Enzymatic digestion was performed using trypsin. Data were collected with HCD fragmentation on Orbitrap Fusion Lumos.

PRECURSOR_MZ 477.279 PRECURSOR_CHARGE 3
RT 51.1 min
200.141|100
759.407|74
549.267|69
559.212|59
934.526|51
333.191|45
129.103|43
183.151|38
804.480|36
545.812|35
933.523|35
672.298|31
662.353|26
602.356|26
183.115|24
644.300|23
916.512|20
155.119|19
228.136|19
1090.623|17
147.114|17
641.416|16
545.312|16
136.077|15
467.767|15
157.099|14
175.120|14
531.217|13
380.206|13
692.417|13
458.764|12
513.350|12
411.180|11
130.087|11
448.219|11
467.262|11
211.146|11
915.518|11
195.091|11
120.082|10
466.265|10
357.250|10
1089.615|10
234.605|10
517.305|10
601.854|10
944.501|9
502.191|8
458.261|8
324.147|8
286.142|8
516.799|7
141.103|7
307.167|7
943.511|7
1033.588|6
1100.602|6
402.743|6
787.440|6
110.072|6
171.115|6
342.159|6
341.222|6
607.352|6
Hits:
  NLLGVEYQRPIK - near certain, 99%
Theoretical neutral mass: 1428.8089 Da
Bonds covered: 9 of 11
Order not shown by the fragments: N1-L2, P10-I11
Ions assigned:
a2: 200.141
y1-18: 129.103
y6: 804.480
y7: 933.523
b2: 228.136
y1: 147.114
y5: 641.416
y9^2+: 545.312
Imm-Y: 136.077
y4: 513.350
y1-17: 130.087
y7^2+: 467.262
y7-18: 915.518
y3: 357.250
y9: 1089.615
y10^2+: 601.854
y7-18^2+: 458.261
internal GVE: 286.142
y8^2+: 516.799
y6^2+: 402.743
b3: 341.222
Likely interfering peptide: HGFC[Carbamidomethyl]GIPITDTGR (3+, m/z 477.57): y1 175.120, b2 195.091, y3 333.191, b3 342.159, y4 448.219, b4 502.191, y5 549.267, b5 559.212, y6 662.353, b6 672.298, y7 759.407